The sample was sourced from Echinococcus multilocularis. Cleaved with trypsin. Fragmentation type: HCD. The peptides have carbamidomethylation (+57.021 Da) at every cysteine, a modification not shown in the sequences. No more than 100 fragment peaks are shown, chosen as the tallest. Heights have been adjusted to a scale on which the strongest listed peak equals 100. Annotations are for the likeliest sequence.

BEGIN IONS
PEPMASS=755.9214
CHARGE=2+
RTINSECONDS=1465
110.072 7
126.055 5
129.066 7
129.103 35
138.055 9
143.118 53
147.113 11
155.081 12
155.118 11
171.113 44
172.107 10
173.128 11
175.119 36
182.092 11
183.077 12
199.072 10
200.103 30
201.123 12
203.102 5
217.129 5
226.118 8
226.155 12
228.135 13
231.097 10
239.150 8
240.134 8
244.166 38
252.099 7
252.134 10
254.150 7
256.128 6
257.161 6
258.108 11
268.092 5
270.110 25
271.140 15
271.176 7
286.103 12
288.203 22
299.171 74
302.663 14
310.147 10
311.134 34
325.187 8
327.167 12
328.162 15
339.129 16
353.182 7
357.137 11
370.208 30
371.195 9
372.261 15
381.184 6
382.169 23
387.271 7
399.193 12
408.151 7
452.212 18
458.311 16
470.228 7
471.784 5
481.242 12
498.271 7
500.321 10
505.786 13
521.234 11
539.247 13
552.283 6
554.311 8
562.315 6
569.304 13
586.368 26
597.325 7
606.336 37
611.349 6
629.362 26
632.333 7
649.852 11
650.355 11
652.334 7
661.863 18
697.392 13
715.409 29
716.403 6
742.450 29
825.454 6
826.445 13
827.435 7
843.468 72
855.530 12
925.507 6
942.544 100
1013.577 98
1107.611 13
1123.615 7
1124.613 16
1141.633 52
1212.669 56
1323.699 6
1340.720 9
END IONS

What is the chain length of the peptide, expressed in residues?
Number of residues: 14.

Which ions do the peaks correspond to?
{"y(1)": 175.119, "y(2)": 288.203, "y(3)": 387.271, "y(4)": 458.311, "y(5)": 586.368, "y(6)": 715.409, "y(7)": 843.468, "y(8)": 942.544, "y(9)": 1013.577, "y(10)": 1141.633, "y(11)": 1212.669, "y(12)": 1340.720, "b(2)": 171.113, "b(3)": 299.171, "b(4)": 370.208, "b(5)": 498.271, "b(6)": 569.304, "y(7)-H2O": 825.454, "y(7)-NH3": 826.445, "y(8)-NH3": 925.507, "y(10)-H2O": 1123.615, "y(10)-NH3": 1124.613, "y(10)-H2O++": 562.315, "y(12)-NH3": 1323.699, "y(12)-H2O++": 661.863, "b(4)-NH3": 353.182, "b(5)-NH3": 481.242, "b(6)-NH3": 552.283, "a(2)": 143.118, "a(3)": 271.176, "internal QA-CO": 172.107, "internal QA": 200.103, "internal VQ": 228.135, "internal QE": 258.108, "internal AQA": 271.140, "internal QAQ": 328.162}

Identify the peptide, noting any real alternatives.
AVQAQAVQEQAVLR
Confidence in the match: 99%
Other candidates: none

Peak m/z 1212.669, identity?
Identity of m/z 1212.669: y(11) - the last 11 residues (AQAVQEQAVLR), charge 1+.

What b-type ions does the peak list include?
b2, b3, b4, b5 and b6.

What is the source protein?
Gamma taxilin (EmuJ_001150300, A0A068YNW0), residues 209 to 222.